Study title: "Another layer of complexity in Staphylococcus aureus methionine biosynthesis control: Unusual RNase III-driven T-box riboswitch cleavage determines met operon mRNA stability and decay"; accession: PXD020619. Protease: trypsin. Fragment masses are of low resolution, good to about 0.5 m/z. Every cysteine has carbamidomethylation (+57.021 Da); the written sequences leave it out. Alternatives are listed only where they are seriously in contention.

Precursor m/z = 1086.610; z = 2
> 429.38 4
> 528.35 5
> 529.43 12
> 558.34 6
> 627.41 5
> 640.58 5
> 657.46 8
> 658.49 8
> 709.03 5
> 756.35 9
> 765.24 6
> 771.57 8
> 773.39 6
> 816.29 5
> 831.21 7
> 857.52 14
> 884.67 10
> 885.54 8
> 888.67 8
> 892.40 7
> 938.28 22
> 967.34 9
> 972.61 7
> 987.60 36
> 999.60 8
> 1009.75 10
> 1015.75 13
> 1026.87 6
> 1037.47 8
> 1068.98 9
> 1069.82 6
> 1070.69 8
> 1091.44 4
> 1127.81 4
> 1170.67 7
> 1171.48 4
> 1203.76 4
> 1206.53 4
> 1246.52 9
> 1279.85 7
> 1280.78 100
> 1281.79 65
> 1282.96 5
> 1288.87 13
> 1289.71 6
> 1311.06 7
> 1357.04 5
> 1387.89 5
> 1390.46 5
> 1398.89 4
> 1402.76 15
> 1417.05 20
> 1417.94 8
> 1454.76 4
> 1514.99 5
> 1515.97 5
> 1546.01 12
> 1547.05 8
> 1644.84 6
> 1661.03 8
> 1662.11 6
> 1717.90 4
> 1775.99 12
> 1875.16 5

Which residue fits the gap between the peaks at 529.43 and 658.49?
The peaks are 129.06 apart, matching glutamate (E) with residue mass 129.04.

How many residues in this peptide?
19 residues in total.

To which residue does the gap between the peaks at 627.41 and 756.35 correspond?
The gap equals 128.94 and corresponds to glutamate (E), which has a residue mass of 129.04.

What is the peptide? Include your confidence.
VVVVDDEK[Label:13C(6)15N(2)]PIADILEFNLK[Label:13C(6)15N(2)], confident

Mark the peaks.
y4+ at 529.43 | b6+ at 627.41 | y5+ at 658.49 | y12++ at 709.03 | b7+ at 756.35 | y6+ at 771.57 | y14++ at 831.21 | y7+ at 884.67 | y15++ at 888.67 | y16++ at 938.28 | b9-NH3+ at 972.61 | y17++ at 987.60 | y8+ at 999.60 | b18++ at 1009.75 | y9+ at 1070.69 | y11+ at 1280.78 | y11+ iso1 at 1281.79 | b12+ at 1288.87 | b12+ iso1 at 1289.71 | y12-H2O+ at 1398.89 | y12+ at 1417.05 | y12+ iso1 at 1417.94 | b14+ at 1514.99 | b14+ iso1 at 1515.97 | y13+ at 1546.01 | y13+ iso1 at 1547.05 | y14+ at 1661.03 | y14+ iso1 at 1662.11 | y15+ at 1775.99 | y16+ at 1875.16

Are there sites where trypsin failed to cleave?
No site was missed.

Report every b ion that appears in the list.
b6, b7, b12, b14 and b18.